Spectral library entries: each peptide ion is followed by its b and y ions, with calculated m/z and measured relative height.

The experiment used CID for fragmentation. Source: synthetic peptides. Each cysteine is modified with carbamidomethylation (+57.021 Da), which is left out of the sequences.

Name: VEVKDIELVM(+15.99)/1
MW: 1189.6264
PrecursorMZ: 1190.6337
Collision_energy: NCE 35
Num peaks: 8
456.282 40 b4
571.309 80 b5
684.393 160 b6
813.435 170 b7
863.454 40 y7
926.519 330 b8
962.523 120 y8
1025.588 999 b9

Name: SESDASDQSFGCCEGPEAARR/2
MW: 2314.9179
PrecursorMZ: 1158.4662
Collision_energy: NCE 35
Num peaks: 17
473.294 70 y4
705.306 20 y12^2
748.822 30 y13^2
756.411 230 y7
812.851 869 y14^2
870.365 30 y15^2
885.454 10 y8
913.881 40 y16^2
949.399 999 y17^2
1006.913 30 y18^2
1045.484 10 y9
1050.429 350 y19^2
1111.417 20 b11
1114.950 60 y20^2
1262.536 20 y11
1560.521 40 b14
1843.638 40 b17

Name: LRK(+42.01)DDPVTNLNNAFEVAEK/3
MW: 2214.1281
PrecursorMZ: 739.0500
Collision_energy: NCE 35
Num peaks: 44
276.155 80 y2
335.680 10 b5^2
347.193 290 y3
361.690 150 y6^2
384.206 60 b6^2
397.208 20 y7^2
433.740 150 b7^2
446.261 200 y4
454.230 20 y8^2
484.264 220 b8^2
511.251 70 y9^2
541.285 370 b9^2
555.325 70 b4
567.793 150 y10^2
575.304 290 y5
597.828 869 b10^2
624.815 220 y11^2
654.849 440 b11^2
670.352 450 b5
675.338 679 y12^2
711.870 669 b12^2
722.372 789 y6
724.873 170 y13^2
747.389 100 b13^2
767.405 80 b6
773.399 170 y14^2
793.409 340 y7
820.923 140 b14^2
866.473 500 b7
885.444 340 b15^2
888.426 70 y16^2
907.452 400 y8
934.979 759 b16^2
967.521 170 b8
970.497 430 b17^2
973.479 10 y17^2
1021.495 999 y9
1035.019 390 b18^2
1081.564 90 b9
1134.579 140 y10
1194.648 70 b10
1248.622 130 y11
1308.691 10 b11
1349.670 100 y12

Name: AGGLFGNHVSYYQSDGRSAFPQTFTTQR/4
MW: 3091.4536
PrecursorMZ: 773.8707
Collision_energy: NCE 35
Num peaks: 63
299.171 10 b4
377.685 20 b8^2
404.225 30 y3
446.240 20 b5
480.585 220 y12^3
489.754 320 y8^2
505.273 120 y4
537.934 10 y14^3
552.267 20 b11^2
563.288 60 y9^2
598.807 20 y10^2
603.948 50 b17^3
609.631 20 y16^3
633.799 80 b12^2
642.323 40 y11^2
652.341 170 y5
656.638 50 b19^3
663.985 60 y17^3
697.828 190 b13^2
705.661 70 b20^3
718.340 90 y18^3
720.373 40 y12^2
738.012 70 b21^3
741.344 130 b14^2
747.350 30 y19^3
748.884 70 y13^2
753.389 230 y6
754.363 140 b8
780.698 10 b22^3
798.857 40 b15^2
806.397 90 y14^2
814.380 210 b23^3
826.060 20 y21^3
827.368 40 b16^2
849.913 250 y15^2
853.432 20 b9
863.403 40 b24^3
864.074 40 y22^3
881.448 50 y7
883.081 100 y23^3
897.086 60 b25^3
905.419 90 b17^2
913.943 150 y16^2
930.768 20 b26^3
932.104 220 y24^3
940.464 30 b10
948.935 50 b18^2
969.798 20 y25^3
973.455 20 b27^3
978.500 70 y8
984.453 250 b19^2
988.806 20 y26^3
995.474 40 y17^2
1007.813 20 y27^3
1057.988 999 b20^2
1077.006 30 y18^2
1103.527 30 b11
1106.514 10 b21^2
1120.522 20 y19^2
1125.569 10 y9
1170.543 70 b22^2
1221.067 10 b23^2
1266.590 20 b12